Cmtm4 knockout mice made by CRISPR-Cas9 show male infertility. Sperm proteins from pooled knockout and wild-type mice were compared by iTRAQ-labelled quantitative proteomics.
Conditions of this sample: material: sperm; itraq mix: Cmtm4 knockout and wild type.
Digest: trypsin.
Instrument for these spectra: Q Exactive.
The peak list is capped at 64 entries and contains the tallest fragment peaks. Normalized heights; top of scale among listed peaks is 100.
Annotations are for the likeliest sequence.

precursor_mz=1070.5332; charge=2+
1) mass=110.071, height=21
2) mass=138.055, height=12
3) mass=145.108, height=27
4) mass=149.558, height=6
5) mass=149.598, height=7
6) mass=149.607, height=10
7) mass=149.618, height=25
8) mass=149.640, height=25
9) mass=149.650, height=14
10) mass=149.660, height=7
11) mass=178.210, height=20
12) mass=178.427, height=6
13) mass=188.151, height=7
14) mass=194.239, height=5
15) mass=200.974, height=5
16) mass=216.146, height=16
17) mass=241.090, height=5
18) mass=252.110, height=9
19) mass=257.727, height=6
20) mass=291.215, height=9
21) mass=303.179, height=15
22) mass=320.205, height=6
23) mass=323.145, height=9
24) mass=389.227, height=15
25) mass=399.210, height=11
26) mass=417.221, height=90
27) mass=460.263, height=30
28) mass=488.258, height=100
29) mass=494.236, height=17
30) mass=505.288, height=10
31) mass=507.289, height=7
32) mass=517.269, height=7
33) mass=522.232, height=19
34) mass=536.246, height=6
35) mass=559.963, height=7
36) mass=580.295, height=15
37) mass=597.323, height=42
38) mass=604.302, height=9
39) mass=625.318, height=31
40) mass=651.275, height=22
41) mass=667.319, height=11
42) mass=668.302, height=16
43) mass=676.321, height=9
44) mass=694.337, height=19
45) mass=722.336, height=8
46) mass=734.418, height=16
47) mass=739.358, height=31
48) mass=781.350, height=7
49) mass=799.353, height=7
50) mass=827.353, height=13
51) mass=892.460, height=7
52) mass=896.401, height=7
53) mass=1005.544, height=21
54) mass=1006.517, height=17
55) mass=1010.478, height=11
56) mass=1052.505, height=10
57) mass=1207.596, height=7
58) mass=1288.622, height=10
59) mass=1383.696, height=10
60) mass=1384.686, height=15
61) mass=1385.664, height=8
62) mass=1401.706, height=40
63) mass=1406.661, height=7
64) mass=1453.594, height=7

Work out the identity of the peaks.
734.418 y5; 1005.544 y7 +RD; 1207.596 y9 +SD; 604.302 y9++; 1401.706 y11 +PP; 216.146 b1 +[+144.1021]-A; 303.179 b2 +S; 417.221 b3 +N; 488.258 b4 +A; 625.318 b5 +H; 739.358 b6 +N; 1406.661 b12; 1383.696 y11-H2O; 1384.686 y11-NH3; 399.210 b3-H2O; 722.336 b6-NH3; 188.151 a1; 389.227 a3; 460.263 a4; 597.323 a5; 252.110 internal HN; 323.145 internal NAH; 668.302 internal PPSDRD; 110.071 Imm-H; 145.108 whole tag

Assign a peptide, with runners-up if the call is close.
[+144.1021]-ASNAHNPPSDRDK[+144.1021]ESNI
Conf.: 0.99

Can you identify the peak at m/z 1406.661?
mz=1406.661; ion=b12; description=the first 12 residues (ASNAHNPPSDRD), charge 1+

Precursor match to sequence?
Theoretical m/z 1070.5347; mass error -1.4 ppm.